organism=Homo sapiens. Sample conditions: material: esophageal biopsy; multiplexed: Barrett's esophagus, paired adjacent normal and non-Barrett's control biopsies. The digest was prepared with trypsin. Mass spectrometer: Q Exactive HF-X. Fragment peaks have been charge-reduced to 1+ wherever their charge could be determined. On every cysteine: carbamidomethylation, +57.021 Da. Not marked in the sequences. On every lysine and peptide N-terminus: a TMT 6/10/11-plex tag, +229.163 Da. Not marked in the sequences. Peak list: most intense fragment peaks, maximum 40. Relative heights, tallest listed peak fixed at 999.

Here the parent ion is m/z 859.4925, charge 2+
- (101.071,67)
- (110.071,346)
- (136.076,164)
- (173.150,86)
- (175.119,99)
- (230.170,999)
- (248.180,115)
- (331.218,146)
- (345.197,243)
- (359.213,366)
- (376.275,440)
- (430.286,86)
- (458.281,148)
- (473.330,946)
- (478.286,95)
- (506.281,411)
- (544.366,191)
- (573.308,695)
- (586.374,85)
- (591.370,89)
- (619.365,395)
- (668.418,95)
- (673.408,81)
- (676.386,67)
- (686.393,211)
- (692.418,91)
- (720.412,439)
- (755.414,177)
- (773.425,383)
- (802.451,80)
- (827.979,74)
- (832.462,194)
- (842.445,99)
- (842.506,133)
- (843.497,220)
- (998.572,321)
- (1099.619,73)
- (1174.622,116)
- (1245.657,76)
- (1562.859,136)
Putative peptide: EFLTPVEEAPK
Confidence: 99%
Chemical formula: C74[13C]8H130N14[15N]2O23
Precursor mass error: +0.0 ppm
Bond coverage: 9 of 10
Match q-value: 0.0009
Measured neutral mass: 1716.970 Da
Termini: one end was not made by the enzyme
Assignments:
- 230.170: tag ion
- 473.330: y2
- 376.275: y1
- 720.412: b4
- 506.281: b2
- 619.365: b3
- 359.213: b1
- 998.572: y7
- 544.366: y3
- 331.218: a1
- 1174.622: b8
- 478.286: a2
- 692.418: a4
- 591.370: a3
- 673.408: y4
- 802.451: y5
- 1245.657: b9
- 1099.619: y8